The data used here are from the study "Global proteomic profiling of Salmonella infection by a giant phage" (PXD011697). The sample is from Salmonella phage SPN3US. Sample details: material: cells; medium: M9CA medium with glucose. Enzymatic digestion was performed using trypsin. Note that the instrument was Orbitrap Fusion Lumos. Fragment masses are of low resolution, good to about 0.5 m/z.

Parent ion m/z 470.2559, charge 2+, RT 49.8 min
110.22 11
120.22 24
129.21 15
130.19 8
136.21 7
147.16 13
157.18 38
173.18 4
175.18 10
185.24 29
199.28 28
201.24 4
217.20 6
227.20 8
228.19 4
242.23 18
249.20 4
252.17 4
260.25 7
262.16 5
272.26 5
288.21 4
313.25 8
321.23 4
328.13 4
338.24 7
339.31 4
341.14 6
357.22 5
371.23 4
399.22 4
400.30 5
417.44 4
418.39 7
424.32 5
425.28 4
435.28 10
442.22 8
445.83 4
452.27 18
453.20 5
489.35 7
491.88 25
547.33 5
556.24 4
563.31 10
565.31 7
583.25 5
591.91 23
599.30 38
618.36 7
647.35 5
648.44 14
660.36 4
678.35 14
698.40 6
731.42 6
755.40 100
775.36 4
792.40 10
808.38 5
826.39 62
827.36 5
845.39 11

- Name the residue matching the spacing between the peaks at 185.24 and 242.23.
  Taking the difference yields 56.99, in agreement with glycine (G), residue mass 57.02.

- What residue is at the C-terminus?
  R = arginine.

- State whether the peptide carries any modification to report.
  No modifications to list.

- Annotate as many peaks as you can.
  755.40 y6 | 826.39 y7 | 599.30 y4 | 157.18 a2 | 185.24 b2 | 120.22 immonium F | 242.23 b3 | 452.27 y3 | 175.18 y1 | 435.28 y3-NH3 | 313.25 a4 | 338.24 y2 | 136.21 immonium Y | 698.40 y5 | 827.36 y7 isotope | 453.20 y3 isotope | 321.23 y2-NH3

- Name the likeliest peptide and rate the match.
  IAGVFNYR
Confidence in the match: 99%

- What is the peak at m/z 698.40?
  The peak at m/z 698.40 belongs to y5, i.e. the last 5 residues (VFNYR), charge 1+.